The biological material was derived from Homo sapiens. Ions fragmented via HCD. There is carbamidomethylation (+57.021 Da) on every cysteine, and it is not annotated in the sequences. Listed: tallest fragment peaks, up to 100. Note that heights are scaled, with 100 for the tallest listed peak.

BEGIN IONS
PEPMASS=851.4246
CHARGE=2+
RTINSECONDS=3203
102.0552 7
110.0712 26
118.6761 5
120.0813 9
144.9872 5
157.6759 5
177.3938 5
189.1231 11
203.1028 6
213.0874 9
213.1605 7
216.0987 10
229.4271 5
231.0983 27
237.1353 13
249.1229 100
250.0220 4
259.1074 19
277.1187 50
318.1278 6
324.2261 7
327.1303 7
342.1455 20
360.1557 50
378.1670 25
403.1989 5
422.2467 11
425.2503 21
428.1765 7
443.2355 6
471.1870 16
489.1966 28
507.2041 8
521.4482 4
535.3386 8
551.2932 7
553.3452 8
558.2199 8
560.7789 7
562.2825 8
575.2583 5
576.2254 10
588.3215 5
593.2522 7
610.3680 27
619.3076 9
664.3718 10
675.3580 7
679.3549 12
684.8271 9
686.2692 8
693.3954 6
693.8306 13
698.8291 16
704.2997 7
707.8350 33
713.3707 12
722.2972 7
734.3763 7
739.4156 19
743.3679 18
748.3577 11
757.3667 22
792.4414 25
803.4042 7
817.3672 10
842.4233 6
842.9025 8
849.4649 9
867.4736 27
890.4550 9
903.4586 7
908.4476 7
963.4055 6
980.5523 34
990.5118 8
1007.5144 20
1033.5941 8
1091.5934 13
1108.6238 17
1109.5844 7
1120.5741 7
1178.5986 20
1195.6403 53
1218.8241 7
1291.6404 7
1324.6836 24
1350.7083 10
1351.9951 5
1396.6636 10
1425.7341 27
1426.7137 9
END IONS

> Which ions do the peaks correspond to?
y2 189.1231 | y4 425.2503 | y5 553.3452 | y6 610.3680 | y7 739.4156 | y8 867.4736 | y9 980.5523 | y10 1108.6238 | y11 1195.6403 | y12 1324.6836 | y13 1425.7341 | y13++ 713.3707 | b2 277.1187 | b3 378.1670 | b4 507.2041 | b6 722.2972 | b12++ 707.8350 | b13++ 757.3667 | y8-H2O 849.4649 | y10-NH3 1091.5934 | b2-H2O 259.1074 | b3-H2O 360.1557 | b4-H2O 489.1966 | b5-H2O 576.2254 | b7-H2O 817.3672 | b12-H2O 1396.6636 | b12-H2O++ 698.8291 | b13-H2O++ 748.3577 | a1 102.0552 | a2 249.1229 | parent-H2O++ 842.4233 | int. TE-CO 203.1028 | int. TE-H2O 213.0874 | int. VI 213.1605 | int. SQ 216.0987 | int. TE 231.0983 | int. HV 237.1353 | int. TES 318.1278 | imm(H) 110.0712 | imm(F) 120.0813

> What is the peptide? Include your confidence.
EFTESQLQEGKHVIG
Probability correct: 0.99
Other possibilities: none found

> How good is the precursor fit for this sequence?
Taking 851.4258 as the calculated m/z, the error equals -1.4 ppm.